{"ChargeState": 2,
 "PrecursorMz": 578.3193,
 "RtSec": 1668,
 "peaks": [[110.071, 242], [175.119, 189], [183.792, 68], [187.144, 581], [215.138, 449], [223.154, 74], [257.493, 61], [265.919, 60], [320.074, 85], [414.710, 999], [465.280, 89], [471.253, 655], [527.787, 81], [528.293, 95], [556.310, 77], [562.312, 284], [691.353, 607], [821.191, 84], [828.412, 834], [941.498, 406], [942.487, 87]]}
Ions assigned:
y6²⁺	414.71
y6	828.41
y7²⁺	471.25
y5	691.35
a2	187.14
b2	215.14
y7	941.50
y4	562.31
imm H	110.07
y1	175.12
b4	465.28
Putative peptide: TLLHEMQKR 0.99
Formula: C49H86N16O14S; Theoretical neutral mass: 1154.6230 Da; Error: +0.9 ppm; Matched intensity: 87%; Cleavages seen: 5 of 8; Precursor neutral mass: 1154.624 Da; Stretches of unproven order: T1-L2, M6-K8

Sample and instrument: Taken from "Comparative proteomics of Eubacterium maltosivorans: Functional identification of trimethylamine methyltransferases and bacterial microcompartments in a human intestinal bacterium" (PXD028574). Sample organism: Eubacterium maltosivorans. Recorded for this sample: material: cells; medium: basal medium with 2.5 g/L peptone and 2.5 g/L yeast extract; treatment: betaine; dose: 20 mM; time: late exponential phase. Proteins were digested with trypsin. Instrument: Orbitrap Exploris 480 (fragmentation by HCD).